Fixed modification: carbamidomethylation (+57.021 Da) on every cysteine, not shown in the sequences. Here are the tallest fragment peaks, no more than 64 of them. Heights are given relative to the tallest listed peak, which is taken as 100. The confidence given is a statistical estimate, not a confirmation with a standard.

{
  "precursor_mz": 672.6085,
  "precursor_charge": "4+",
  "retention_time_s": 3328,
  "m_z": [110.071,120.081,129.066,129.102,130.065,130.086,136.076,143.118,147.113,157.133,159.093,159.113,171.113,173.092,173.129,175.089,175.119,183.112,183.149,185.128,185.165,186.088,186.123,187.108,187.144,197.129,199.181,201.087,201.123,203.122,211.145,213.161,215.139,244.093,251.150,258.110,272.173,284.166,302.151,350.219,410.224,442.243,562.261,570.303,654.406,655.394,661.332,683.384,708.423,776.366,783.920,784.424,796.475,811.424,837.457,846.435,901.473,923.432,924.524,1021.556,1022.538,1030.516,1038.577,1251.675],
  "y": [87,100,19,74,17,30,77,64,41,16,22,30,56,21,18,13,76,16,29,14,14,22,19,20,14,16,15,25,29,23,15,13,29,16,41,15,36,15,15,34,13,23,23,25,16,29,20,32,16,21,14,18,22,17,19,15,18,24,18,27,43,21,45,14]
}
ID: LHVLTGSEGQVSVENVNQLLQSAHK
Posterior probability: 0.99
PTMs: none
Calculated mass: 2686.4038 Da
Bond coverage: 13 of 24
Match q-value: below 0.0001
From protein: Cytokine induced apoptosis inhibitor 1 (CIAPIN1, A0A5F9CQX6)
Position in protein: 55-79
Protein's organism: Oryctolagus cuniculus
Fragment assignments: {"110.071": "imm. H", "129.102": "y1-18", "1038.577": "y9", "1022.538": "b10", "147.113": "y1", "251.150": "b2", "350.219": "b3", "683.384": "y6", "130.086": "y1-17", "1021.556": "y9-17", "570.303": "y5", "442.243": "y4", "796.475": "y7", "837.457": "b8", "784.424": "y14(2+)+i", "924.524": "y8", "1251.675": "y11", "783.920": "y14(2+)", "410.224": "b8-18(2+)"}

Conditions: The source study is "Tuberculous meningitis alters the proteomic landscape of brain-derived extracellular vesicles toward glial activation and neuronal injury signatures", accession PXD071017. In terms of species, the sample is from Oryctolagus cuniculus. Brain tissue EVs isolated by differential centrifugation and size exclusion chromatography; SDS solubilization, trypsin/LysC digestion, C18 desalting; nanoLC-MS/MS on Orbitrap Exploris 240, 110 min gradient, label-free. Sample details: material: brain-derived extracellular vesicles. The digesting enzyme was trypsin. The peptides were measured on Orbitrap Exploris 240.